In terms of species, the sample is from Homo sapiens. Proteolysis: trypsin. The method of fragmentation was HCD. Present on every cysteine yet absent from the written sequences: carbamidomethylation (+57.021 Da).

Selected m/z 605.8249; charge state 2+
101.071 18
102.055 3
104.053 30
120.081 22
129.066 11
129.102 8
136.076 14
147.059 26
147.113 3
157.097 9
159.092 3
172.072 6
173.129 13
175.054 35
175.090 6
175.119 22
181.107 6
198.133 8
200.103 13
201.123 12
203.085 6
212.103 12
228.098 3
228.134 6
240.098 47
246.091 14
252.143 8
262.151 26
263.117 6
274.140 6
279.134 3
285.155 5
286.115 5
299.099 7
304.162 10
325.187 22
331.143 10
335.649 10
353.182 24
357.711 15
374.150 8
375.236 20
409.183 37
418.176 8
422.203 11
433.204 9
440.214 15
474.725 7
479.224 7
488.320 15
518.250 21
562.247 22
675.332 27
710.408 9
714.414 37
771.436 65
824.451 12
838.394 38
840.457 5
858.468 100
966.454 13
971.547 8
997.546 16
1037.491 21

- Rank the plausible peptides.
  1. [-17.0265]-QQISGPELLSR, probability 99%

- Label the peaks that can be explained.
  y1 175.119
y2 262.151
y3 375.236
y4 488.320
y6 714.414
y6++ 357.711
y7 771.436
y8 858.468
y9 971.547
b2 240.098
b3 353.182
b4 440.214
y8-H2O 840.457
b4-H2O 422.203
b5-H2O 479.224
a2 212.103
a3 325.187
internal-IS-CO 173.129
internal-IS 201.123
imm Q 101.071
imm E 102.055